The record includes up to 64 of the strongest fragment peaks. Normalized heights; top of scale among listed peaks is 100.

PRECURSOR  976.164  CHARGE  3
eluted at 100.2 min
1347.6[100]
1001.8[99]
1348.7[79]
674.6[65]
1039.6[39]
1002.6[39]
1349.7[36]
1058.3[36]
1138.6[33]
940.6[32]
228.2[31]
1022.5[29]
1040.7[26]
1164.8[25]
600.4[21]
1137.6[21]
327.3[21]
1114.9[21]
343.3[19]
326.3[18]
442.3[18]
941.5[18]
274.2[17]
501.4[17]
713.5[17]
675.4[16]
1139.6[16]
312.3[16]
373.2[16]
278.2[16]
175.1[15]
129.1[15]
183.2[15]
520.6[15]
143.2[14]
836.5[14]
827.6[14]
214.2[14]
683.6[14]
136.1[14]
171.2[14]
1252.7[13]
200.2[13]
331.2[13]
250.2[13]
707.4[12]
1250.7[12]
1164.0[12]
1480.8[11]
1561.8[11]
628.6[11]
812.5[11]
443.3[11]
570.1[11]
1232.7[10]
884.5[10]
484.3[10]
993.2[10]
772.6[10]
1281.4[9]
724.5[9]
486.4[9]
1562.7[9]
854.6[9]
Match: GIDAEKVNLVVNLDVPLDWETYMHR [very strong, 99%]
Modified residues: none
Elemental formula: C131H204N34O40S
Cleavages seen: 19 of 24
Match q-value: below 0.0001
Protein's organism: Homo sapiens
Measured neutral mass: 2925.470 Da
Residues whose order the peaks leave open: G1-I2, D3-E5, K6-V7, T21-Y22
Fragment annotation:
ion	m/z
immonium Y	136.1
a2	143.2
b2	171.2
y1	175.1
y2	312.3
y3	443.3
b5	486.4
b10++	520.6
b11++	570.1
y10++ or b13-H2O++	674.6
b13++	683.6
y5	707.4
b7	713.5
y12-H2O++	772.6
b8	827.6
y6	836.5
b9	940.6
b9 iso1	941.5
y7	1022.5
b10	1039.6
b10 iso1	1040.7
y8	1137.6
b11	1138.6
b11 iso1	1139.6
y9-H2O	1232.7
y9	1250.7
b12	1252.7
y10	1347.6
y10 iso1	1348.7
b14	1480.8
y12	1561.8
y12 iso1	1562.7

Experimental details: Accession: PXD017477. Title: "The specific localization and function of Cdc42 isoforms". Sample origin: Homo sapiens. Sample conditions: strain: HEK; material: cell lysate; extract: GFP-Trap immunoprecipitation, on-bead trypsin/LysC digest; time: 2 days after transfection. Protein cleavage by trypsin. Measured on Orbitrap Fusion (HCD). Fragment masses are of low resolution, good to about 0.5 m/z.